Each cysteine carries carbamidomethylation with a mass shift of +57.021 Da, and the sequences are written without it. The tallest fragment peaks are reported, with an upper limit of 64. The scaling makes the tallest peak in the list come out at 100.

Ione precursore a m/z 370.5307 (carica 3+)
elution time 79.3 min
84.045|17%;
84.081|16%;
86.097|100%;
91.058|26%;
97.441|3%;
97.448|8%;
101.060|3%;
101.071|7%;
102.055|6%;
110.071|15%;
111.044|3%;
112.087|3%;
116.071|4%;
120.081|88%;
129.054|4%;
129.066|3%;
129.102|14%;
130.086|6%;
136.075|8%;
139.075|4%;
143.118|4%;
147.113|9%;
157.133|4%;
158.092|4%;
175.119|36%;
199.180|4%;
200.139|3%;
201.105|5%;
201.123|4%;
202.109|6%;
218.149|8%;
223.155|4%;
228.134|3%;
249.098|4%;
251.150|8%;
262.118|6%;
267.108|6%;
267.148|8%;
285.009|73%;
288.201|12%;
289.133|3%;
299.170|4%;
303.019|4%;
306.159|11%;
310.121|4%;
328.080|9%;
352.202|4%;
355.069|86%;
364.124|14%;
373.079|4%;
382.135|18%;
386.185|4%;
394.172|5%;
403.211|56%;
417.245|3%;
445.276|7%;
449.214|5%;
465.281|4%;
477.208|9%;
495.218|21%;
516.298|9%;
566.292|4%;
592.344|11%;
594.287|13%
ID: EHDLVLPMR
Confidence: 99%
Precursor mass error: +0.3 ppm
Matched intensity: 42%
Bonds covered: 7 of 8
Organism: Mus musculus
Order taken from the database: E1-H2
Identified fragments: 86.097 = L/I immonium | 403.211 = y3 | 175.119 = y1 | 495.218 = b4 | 382.135 = b3 | 84.045 = E-H2O immonium | 110.071 = H immonium | 364.124 = b3-H2O | 594.287 = b5 | 306.159 = y2 | 477.208 = b4-H2O | 516.298 = y4 | 267.108 = b2 | 102.055 = a1 | 202.109 = y3^2+ | 386.185 = y3-NH3 | 158.092 = y1-NH3 | 566.292 = a5 | 249.098 = b2-H2O | 289.133 = y2-NH3 | 112.087 = R-NH3 immonium

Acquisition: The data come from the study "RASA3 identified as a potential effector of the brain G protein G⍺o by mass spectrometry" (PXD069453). In terms of species, the sample is from Mus musculus. Experimental condition: material: whole brain lysate immunoprecipitate; treatment: anti-Gαo IP, GTPγS; dose: 100 µM nucleotide; extract: gel plug in-gel tryptic digest. The protease here was trypsin. Spectra were acquired by HCD fragmentation; the instrument was Q Exactive Plus.